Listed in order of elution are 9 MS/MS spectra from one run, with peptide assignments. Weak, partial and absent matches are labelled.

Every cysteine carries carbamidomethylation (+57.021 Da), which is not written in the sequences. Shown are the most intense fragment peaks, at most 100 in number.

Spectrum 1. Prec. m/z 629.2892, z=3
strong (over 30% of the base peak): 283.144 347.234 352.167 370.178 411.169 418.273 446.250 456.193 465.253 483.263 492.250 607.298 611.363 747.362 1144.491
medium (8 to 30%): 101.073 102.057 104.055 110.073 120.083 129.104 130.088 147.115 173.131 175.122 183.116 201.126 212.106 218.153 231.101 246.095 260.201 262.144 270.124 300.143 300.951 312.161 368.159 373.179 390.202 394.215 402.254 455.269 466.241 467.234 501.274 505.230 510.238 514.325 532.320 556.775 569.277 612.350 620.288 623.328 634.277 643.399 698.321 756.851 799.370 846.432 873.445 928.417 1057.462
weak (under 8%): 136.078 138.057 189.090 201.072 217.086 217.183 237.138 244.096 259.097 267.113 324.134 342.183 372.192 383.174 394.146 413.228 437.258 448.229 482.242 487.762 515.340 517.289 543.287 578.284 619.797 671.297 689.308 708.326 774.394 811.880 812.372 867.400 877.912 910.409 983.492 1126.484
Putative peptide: MNQPHEEM(ox)N(deam)DQLQVR
How sure: 0.65
Other contenders: none found
Peak assignments: 110.073: imm H | 104.055: imm M | 756.851: y12^2 | 175.122: y1 | 643.399: y5 | 101.073: imm Q | 246.095: b2 | 402.254: y3 | 102.057: imm E | 877.912: y14^2 | 812.372: y13-NH3^2 | 515.340: y4 | 708.326: y11^2 | 811.880: y13-H2O^2

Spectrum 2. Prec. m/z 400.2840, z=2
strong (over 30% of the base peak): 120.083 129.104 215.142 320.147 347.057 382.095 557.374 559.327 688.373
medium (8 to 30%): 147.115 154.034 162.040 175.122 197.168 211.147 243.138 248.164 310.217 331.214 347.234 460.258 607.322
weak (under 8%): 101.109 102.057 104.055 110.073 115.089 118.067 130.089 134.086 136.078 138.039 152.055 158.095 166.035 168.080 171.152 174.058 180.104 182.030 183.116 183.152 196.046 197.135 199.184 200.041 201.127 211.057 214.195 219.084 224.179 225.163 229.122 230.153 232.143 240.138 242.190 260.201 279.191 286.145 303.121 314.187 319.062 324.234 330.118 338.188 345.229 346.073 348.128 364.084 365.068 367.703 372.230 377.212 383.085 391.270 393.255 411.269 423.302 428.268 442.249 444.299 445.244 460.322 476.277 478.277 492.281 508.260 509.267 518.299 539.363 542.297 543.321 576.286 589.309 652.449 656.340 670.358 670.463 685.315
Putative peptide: KLPLVTK selected as M+1
How sure: 0.50
Other contenders: none found
Peak assignments: 129.104: y1-H2O | 557.374: y5 | 147.115: y1 | 248.164: y2 | 347.234: y3 | 670.463: y6 | 242.190: b2 | 279.191: y5^2 | 391.270: parent-NH3^2 | 225.163: b2-NH3 | 130.089: y1-NH3 | 224.179: b2-H2O | 230.153: y2-H2O | 101.109: a1 | 539.363: y5-H2O | 460.322: y4 | 214.195: a2 | 652.449: b6

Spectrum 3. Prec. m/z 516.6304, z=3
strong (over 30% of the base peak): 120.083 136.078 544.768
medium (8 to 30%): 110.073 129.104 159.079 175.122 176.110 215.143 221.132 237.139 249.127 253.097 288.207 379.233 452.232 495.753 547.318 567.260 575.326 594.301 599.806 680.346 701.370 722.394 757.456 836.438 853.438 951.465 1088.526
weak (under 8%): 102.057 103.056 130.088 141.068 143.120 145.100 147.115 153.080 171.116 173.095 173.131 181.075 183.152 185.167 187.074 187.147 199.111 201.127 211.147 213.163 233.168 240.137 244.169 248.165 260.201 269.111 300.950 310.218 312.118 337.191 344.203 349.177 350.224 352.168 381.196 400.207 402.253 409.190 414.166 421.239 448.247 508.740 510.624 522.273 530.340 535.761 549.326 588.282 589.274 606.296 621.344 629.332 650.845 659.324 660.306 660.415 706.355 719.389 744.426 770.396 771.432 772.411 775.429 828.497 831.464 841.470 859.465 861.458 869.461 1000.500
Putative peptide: QKYDAIAPLVVSDK selected as M+1
How sure: 0.99
Other contenders: none found
Chemical formula: C70H115N17O22
Calculated monoisotopic mass: 1545.8403 Da
Cleavages seen: 7 of 13
Species: Brochothrix thermosphacta
Peak assignments: 120.083: b2-H2O^2 | 136.078: imm Y | 379.233: y7^2 | 757.456: y7 | 701.370: b6-H2O | 547.318: y5 | 129.104: y1-H2O | 448.247: y4 | 147.115: y1 | 349.177: y3 | 589.274: b5-NH3 | 869.461: b8-H2O | 240.137: b2-NH3 | 130.088: y1-NH3 | 828.497: y8 | 772.411: b7-H2O | 606.296: b5 | 719.389: b6 | 588.282: b5-H2O | 510.624: parent-NH3^3

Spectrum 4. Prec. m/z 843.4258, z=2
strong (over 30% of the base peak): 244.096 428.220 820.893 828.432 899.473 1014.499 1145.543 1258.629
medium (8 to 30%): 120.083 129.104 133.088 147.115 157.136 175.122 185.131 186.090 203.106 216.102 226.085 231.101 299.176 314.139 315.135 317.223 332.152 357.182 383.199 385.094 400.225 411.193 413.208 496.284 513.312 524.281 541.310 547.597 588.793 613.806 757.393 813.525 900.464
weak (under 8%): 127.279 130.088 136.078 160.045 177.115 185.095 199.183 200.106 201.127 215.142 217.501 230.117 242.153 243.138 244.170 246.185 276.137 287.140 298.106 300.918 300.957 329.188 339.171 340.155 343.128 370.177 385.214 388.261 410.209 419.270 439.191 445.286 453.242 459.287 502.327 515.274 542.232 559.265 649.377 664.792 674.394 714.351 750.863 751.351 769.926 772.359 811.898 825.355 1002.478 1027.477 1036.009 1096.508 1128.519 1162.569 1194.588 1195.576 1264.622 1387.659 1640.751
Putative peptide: LANEIMDAAN(-nh3)NTGAAVK
How sure: 0.35
Other contenders: LANEIMDAANN(-nh3)TGAAVK (confidence 0.35)
The peaks do not settle the modification site.
Peak assignments, assuming the first: 1145.543: y12 | 428.220: b4 | 1014.499: y11 | 244.096: NE internal | 899.473: y10 | 828.432: y9 | 1258.629: y13 | 357.182: NEI internal | 299.176: b3 | 411.193: b4-NH3 | 757.393: y8 | 315.135: ANE internal | 185.131: b2 | 147.115: y1 | 541.310: b5 | 400.225: a4 | 513.312: a5 | 186.090: AN internal | 157.136: a2 | 129.104: y1-H2O | 317.223: y3 | 216.102: NT internal | 226.085: NE-H2O internal | 524.281: b5-NH3 | 246.185: y2 | 339.171: NEI-H2O internal | 130.088: y1-NH3 | 243.138: EI internal | 445.286: y5 | 230.117: TGA internal | 215.142: EI-CO internal | 388.261: y4 | 200.106: GAA internal | 410.209: b4-H2O | 242.153: AAV internal | 1128.519: y12-NH3

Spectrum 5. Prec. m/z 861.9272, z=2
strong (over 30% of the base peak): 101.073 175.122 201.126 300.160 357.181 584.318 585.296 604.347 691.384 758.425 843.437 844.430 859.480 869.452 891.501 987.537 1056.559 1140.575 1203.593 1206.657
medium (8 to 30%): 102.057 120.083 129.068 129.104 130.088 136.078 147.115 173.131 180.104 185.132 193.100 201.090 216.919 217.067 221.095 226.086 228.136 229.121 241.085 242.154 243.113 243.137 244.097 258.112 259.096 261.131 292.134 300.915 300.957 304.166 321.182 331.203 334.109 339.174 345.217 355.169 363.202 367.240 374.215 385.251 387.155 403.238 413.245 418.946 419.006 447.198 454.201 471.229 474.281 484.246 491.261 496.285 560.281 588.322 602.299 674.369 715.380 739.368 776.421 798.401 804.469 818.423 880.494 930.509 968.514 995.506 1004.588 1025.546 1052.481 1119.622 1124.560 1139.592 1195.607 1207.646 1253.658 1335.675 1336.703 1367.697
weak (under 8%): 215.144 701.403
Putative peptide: GAEEESDLSISLQTSR selected as M+1
How sure: 0.99
Other contenders: none found
Chemical formula: C69H116N20O31
Calculated monoisotopic mass: 1720.8115 Da
Cleavages seen: 13 of 15
Species: Brochothrix thermosphacta
Peak assignments: 691.384: y6 | 891.501: y8 | 175.122: y1 | 1206.657: y11 | 604.347: y5 | 101.073: a2 | 804.469: y7 | 491.261: y4 | 258.112: b3 | 129.068: b2 | 363.202: y3 | 1004.588: y9 | 1335.675: y12 | 1119.622: y10 | 102.057: imm E | 387.155: b4

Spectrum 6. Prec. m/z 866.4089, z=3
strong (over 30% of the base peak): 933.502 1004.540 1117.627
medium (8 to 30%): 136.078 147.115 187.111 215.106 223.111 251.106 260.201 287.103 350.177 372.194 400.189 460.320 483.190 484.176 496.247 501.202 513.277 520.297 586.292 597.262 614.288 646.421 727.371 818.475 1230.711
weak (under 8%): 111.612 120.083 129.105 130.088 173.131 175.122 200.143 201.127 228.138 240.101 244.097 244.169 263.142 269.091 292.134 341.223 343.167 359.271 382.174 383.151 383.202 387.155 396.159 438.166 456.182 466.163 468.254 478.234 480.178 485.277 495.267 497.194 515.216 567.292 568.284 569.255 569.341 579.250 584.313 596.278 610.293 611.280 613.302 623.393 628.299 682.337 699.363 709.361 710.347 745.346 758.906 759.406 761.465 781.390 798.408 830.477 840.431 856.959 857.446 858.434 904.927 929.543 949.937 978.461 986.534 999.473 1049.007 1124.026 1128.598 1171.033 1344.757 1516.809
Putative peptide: SYVYQFGYEESN(deam)GYM(ox)LKPFTR selected as M+1
How sure: 0.50
Other contenders: none found
Peak assignments: 251.106: b2 | 223.111: a2 | 520.297: y4 | 350.177: b3 | 136.078: imm Y | 978.461: y16^2 | 1128.598: y9 | 904.927: y15^2 | 175.122: y1 | 1124.026: y18^2 | 120.083: imm F

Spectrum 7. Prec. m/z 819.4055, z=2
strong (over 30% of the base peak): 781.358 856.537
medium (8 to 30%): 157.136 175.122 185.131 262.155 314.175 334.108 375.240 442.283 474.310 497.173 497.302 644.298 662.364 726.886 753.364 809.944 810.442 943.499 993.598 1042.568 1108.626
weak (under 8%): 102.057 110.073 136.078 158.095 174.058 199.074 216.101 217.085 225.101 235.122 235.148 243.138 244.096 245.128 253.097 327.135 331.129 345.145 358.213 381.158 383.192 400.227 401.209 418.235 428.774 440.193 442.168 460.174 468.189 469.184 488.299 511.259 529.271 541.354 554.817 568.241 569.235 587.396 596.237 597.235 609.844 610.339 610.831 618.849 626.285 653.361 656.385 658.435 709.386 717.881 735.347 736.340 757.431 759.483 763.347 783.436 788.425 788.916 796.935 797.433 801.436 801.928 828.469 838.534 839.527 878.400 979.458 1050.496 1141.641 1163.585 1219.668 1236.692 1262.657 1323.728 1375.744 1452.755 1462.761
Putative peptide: DW(diox)YVVDATDVPLGR
How sure: 0.75
Other contenders: none found
Peak assignments: 334.108: b2 | 175.122: y1 | 497.173: b3 | 442.283: y4 | 1042.568: y10 | 943.499: y9 | 541.354: y5 | 828.469: y8 | 136.078: imm Y | 1141.641: y11 | 757.431: y7 | 158.095: y1-NH3 | 656.385: y6

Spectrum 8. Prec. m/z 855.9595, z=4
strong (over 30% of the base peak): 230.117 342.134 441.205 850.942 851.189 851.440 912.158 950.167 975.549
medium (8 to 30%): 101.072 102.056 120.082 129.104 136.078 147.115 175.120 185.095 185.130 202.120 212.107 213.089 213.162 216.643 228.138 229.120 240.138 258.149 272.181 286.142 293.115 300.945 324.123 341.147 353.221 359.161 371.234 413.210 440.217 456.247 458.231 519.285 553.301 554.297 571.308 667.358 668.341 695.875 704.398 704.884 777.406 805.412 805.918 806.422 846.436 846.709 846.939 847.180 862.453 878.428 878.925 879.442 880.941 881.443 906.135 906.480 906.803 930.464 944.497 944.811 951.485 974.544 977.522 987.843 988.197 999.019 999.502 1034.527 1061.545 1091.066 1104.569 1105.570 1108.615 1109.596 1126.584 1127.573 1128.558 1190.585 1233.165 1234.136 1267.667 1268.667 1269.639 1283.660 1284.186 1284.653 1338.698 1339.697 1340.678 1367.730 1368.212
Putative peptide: QTEVINPATGQVIAHVANAGEKETEQAITAAEK selected as M+2
How sure: 0.98
Other contenders: none found
Chemical formula: C145H240N42O53
Calculated monoisotopic mass: 3417.7376 Da
Cleavages seen: 17 of 32
Peak assignments: 851.189: parent-NH3^4 | 851.440: parent-NH3^4 isotope | 912.158: y27^3 | 441.205: b4-NH3 | 950.167: y28^3 | 850.942: parent-H2O^4 | 342.134: b3-NH3 | 230.117: b2 | 554.297: b5-NH3 | 212.107: b2-H2O | 458.231: b4 | 258.149: y2-H2O | 359.161: b3 | 1091.066: y21^2 | 1034.527: y20^2 | 129.104: y1-H2O | 519.285: y5 | 147.115: y1 | 999.019: y19^2 | 667.358: b6-H2O | 1233.165: y24^2 | 881.443: y17^2 isotope | 341.147: b3-H2O | 1367.730: y27^2 | 440.217: b4-H2O | 101.072: a1 | 987.843: y29^3 | 553.301: b5-H2O | 1190.585: y11 | 880.941: y17^2 | 906.135: b26^3 | 668.341: b6-NH3 | 1283.660: y25^2 | 213.089: b2-NH3 | 1061.545: y10 | 930.464: y18^2 | 571.308: b5 | 456.247: EVIN internal | 977.522: b20-H2O^2 | 202.120: a2 | 102.056: imm E

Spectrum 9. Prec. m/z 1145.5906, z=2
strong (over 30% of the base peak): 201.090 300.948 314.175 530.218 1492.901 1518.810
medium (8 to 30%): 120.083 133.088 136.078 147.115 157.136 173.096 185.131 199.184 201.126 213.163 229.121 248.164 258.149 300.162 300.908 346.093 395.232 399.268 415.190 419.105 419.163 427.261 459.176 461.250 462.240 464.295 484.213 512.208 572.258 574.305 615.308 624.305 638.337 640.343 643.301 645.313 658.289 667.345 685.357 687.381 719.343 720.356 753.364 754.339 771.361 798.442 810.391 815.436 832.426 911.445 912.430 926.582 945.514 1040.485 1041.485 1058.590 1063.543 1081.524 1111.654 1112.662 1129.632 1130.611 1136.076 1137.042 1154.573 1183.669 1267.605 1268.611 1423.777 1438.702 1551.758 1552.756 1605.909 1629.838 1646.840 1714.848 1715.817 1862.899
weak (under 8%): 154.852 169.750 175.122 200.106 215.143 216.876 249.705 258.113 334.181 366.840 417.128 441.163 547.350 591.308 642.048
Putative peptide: ALDDDIQPYEAIIIEQWEK selected as M+1
How sure: 0.99
Other contenders: none found
Chemical formula: C104H157N23O35
Calculated monoisotopic mass: 2288.1212 Da
Cleavages seen: 13 of 18
Species: Brochothrix thermosphacta
Peak assignments: 314.175: EAI internal | 1518.810: y12 | 530.218: b5 | 719.343: y5 | 615.308: a6 | 643.301: b6 | 427.261: EAII internal | 415.190: b4 | 346.093: DDD internal | 832.426: y6 | 753.364: b7-H2O | 147.115: y1 | 771.361: b7 | 185.131: b2 | 512.208: b5-H2O | 945.514: y7 | 687.381: PYEAII internal | 1629.838: y13-NH3 | 136.078: imm Y | 1058.590: y8 | 1129.632: y9 | 462.240: y3 | 1136.076: parent-H2O^2 | 1646.840: y13 | 258.149: y2-H2O | 754.339: b7-NH3 | 459.176: LDDD internal | 300.162: b3 | 157.136: a2 | 815.436: y13-NH3^2

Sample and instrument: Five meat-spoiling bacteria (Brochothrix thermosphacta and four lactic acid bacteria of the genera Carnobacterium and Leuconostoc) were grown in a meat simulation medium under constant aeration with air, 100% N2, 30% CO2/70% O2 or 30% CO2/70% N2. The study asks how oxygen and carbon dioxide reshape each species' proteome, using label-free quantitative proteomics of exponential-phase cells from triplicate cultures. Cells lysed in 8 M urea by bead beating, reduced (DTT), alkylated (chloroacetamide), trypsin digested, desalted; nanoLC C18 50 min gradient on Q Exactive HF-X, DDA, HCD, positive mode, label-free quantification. Sample details: material: bacterial cells; medium: meat simulation medium; time: exponential growth phase. The peptides come from proteins digested with trypsin. Instrument: Q Exactive HF-X, HCD.